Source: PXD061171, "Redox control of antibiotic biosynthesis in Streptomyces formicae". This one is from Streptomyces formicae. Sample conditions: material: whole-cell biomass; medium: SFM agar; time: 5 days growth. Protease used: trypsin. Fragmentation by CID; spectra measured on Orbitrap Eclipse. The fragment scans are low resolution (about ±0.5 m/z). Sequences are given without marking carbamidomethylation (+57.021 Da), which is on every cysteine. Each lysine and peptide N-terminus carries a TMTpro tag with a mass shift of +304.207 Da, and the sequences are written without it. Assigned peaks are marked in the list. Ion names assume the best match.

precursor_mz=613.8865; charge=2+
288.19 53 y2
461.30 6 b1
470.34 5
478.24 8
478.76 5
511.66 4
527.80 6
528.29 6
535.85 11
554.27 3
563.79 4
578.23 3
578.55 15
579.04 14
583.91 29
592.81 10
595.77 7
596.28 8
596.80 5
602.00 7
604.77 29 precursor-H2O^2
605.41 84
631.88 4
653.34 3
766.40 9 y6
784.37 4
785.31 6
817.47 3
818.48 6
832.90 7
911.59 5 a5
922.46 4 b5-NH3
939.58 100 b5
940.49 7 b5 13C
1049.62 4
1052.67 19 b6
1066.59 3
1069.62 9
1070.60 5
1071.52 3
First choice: RHLVEIR
Match confidence: low
Alternative assignments: RHLVELR, very low